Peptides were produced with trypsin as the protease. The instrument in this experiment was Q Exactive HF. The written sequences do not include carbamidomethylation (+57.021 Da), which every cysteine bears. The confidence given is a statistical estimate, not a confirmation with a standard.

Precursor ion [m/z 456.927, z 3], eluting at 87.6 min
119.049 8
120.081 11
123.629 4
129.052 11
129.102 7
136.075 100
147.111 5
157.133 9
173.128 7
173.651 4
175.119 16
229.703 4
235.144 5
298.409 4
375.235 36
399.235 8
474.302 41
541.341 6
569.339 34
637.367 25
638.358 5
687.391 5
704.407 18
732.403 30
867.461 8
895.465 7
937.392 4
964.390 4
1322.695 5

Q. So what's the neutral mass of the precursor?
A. Mass (neutral) 1367.759 Da, computed as (m/z − 1.00728) × 3.

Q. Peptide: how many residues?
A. Length: 11 residues.

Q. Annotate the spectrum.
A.
* 136.075 = imm Y
* 175.119 = y1
* 375.235 = y3
* 399.235 = b3
* 474.302 = y4
* 541.341 = a5
* 569.339 = b5
* 637.367 = y5
* 704.407 = a6
* 732.403 = b6
* 895.465 = b7

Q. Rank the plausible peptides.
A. RLELGYYVSLR 0.99

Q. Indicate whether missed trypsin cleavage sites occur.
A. Uncut after R1; total 1.

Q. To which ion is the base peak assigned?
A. The annotation at m/z 136.075 is imm Y, which stands for the immonium ion of tyrosine.